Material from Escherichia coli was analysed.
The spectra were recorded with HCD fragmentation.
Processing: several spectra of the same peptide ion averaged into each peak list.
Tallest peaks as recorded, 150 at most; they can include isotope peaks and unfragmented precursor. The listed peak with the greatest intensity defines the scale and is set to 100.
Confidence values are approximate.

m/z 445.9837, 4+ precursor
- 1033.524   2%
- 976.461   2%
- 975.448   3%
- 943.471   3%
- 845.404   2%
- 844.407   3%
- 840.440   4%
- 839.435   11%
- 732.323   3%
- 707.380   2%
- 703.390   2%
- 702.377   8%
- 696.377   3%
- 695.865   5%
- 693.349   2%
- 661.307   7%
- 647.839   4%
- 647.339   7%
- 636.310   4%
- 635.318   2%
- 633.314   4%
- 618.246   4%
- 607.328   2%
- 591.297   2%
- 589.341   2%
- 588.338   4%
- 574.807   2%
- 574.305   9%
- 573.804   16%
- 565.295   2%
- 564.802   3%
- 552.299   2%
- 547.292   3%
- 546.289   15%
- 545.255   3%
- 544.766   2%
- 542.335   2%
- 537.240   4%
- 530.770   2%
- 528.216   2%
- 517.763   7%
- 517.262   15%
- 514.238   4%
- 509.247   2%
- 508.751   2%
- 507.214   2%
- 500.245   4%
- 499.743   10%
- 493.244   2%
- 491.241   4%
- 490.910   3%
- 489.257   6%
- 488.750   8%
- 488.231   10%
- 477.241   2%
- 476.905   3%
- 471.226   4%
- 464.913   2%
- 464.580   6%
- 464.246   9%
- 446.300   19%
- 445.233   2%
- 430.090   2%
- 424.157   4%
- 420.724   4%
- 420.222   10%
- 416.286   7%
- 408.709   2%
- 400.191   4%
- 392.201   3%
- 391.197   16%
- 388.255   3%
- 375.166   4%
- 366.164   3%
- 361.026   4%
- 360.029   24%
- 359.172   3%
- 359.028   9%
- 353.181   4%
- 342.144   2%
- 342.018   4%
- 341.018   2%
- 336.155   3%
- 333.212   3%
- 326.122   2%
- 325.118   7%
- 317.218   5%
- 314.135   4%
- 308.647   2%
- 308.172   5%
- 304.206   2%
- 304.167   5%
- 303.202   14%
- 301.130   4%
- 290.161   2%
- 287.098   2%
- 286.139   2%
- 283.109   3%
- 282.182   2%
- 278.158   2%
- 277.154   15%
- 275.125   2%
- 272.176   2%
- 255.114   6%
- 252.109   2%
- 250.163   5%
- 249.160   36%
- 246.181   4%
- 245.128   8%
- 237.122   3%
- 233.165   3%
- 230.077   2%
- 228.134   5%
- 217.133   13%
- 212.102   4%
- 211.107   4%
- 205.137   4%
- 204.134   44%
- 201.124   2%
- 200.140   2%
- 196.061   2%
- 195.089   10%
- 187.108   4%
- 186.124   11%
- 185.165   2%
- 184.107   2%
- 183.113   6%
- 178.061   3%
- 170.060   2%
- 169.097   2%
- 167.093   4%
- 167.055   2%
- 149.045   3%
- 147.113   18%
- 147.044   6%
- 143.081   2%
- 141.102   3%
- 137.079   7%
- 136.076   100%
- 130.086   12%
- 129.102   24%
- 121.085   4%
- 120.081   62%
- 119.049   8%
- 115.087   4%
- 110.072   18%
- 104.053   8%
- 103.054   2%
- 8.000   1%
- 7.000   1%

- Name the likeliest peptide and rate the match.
  #1 YLNPFIGHHNGDIVGK 0.99

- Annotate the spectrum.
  {"147.113": "y1", "204.134": "y2", "303.202": "y3", "416.286": "y4", "588.338": "y6", "702.377": "y7", "839.435": "y8", "420.222": "y8++", "488.750": "y9++", "1033.524": "y10", "517.262": "y10++", "573.804": "y11++", "647.339": "y12++", "695.865": "y13++", "464.246": "y13+++", "277.154": "b2", "391.197": "b3", "635.318": "b5", "129.102": "y1-H2O", "130.086": "y1-NH3", "186.124": "y2-H2O", "187.108": "y2-NH3", "508.751": "y10-NH3++", "564.802": "y11-H2O++", "565.295": "y11-NH3++", "471.226": "b4-NH3", "249.160": "a2", "607.328": "a5", "167.093": "int GH-CO", "184.107": "int NP-CO", "195.089": "int GH", "200.140": "int LN-CO", "212.102": "int NP", "217.133": "int PF-CO", "228.134": "int LN", "245.128": "int PF", "252.109": "int HN", "275.125": "int HH", "286.139": "int GDI", "287.098": "int NGD", "308.172": "int IGH", "359.172": "int NPF", "424.157": "int HNGD", "445.233": "int IGHH", "552.299": "int PFIGH", "110.072": "H immonium", "120.081": "F immonium", "136.076": "Y immonium", "121.085": "F immonium 13C", "137.079": "Y immonium 13C", "205.137": "y2 13C", "250.163": "a2 13C", "278.158": "b2 13C", "304.206": "y3 13C", "392.201": "b3 13C", "420.724": "y8++ 13C", "464.580": "y13+++ 13C", "464.913": "y13+++ 13C2", "489.257": "y9++ 13C", "509.247": "y10-NH3++ 13C", "517.763": "y10++ 13C", "574.305": "y11++ 13C", "574.807": "y11++ 13C2", "589.341": "y6 13C", "647.839": "y12++ 13C", "696.377": "y13++ 13C", "703.390": "y7 13C", "840.440": "y8 13C"}

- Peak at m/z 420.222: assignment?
  Peak at m/z 420.222, assigned y8++: the last 8 residues (HNGDIVGK), charge 2+.